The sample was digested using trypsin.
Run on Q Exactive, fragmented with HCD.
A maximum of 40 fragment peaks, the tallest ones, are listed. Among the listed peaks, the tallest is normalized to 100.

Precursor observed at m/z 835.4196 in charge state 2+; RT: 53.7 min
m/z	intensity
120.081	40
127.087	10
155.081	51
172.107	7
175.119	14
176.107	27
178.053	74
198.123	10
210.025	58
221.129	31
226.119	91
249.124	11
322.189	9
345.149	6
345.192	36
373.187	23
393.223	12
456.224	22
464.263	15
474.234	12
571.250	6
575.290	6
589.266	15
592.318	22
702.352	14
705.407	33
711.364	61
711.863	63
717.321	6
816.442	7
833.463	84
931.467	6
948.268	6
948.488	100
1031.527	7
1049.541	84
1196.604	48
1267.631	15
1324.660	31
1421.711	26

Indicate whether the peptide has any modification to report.
Yes, this peptide has deamidation on N8.

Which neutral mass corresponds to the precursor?
Mass (neutral) 1668.825 Da, computed as (m/z − 1.00728) × 2.

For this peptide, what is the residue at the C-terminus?
Arginine, written R.

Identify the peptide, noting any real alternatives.
- FTPGAFTN(deam)QIQAAFR (almost certain)

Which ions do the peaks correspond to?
[(120.081, "immonium F"), (127.087, "internal-PG-CO"), (155.081, "internal-PG"), (175.119, "y1"), (221.129, "a2"), (226.119, "internal-PGA"), (249.124, "b2"), (322.189, "y2"), (373.187, "internal-PGAF"), (393.223, "y3"), (456.224, "b5-H2O"), (464.263, "y4"), (474.234, "b5"), (575.290, "y5-NH3"), (592.318, "y5"), (702.352, "y13-H2O^2+"), (705.407, "y6"), (711.364, "y13^2+"), (711.863, "y13^2+ isotope"), (816.442, "y7-NH3"), (833.463, "y7"), (931.467, "y8-NH3"), (948.488, "y8"), (1031.527, "y9-H2O"), (1049.541, "y9"), (1196.604, "y10"), (1267.631, "y11"), (1324.660, "y12"), (1421.711, "y13")]

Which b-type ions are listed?
b2 and b5.

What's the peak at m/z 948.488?
Assignment for m/z 948.488: y8, i.e. the last 8 residues (NQIQAAFR), charge 1+.

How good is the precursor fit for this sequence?
A theoretical m/z of 835.4203 puts the error at -0.8 ppm.